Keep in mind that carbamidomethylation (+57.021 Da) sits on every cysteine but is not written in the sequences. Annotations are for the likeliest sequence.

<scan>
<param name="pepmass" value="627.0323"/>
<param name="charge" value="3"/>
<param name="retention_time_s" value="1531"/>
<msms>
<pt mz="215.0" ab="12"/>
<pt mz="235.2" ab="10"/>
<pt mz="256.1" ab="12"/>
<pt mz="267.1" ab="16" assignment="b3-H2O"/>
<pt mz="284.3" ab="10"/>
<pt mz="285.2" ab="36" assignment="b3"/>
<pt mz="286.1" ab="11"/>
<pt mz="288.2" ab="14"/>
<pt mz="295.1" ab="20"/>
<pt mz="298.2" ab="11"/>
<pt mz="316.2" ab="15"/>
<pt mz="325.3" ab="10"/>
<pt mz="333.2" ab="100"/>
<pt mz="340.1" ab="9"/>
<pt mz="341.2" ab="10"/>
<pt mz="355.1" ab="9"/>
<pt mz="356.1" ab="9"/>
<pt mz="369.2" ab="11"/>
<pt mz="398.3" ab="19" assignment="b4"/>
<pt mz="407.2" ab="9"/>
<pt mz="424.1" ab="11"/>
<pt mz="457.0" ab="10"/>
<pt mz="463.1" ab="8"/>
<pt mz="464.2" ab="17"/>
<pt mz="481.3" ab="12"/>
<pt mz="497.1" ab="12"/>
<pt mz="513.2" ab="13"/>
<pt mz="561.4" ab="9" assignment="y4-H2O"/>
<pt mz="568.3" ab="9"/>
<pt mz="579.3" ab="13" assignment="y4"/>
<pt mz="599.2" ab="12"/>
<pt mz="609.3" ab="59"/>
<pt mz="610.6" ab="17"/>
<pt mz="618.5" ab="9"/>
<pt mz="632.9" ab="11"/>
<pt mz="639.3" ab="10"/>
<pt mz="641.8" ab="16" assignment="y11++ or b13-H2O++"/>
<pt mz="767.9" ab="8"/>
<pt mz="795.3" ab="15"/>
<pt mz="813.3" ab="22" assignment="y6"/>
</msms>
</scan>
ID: GQVLAKPGTITPHSK(+70.04)FK (0.35); or something else (0.65)
Precursor neutral mass: 1878.075 Da

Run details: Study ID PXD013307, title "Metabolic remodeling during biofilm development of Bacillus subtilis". Taxonomy: Bacillus subtilis subsp. subtilis NCIB 3610 = ATCC 6051 = DSM 10. Recorded for this sample: strain: NCIB 3610; material: pellicle biofilm cells; time: 28 h. The peptides come from proteins digested with trypsin. The fragmentation method was HCD. Low-resolution MS/MS; allow 0.5 m/z on fragment masses.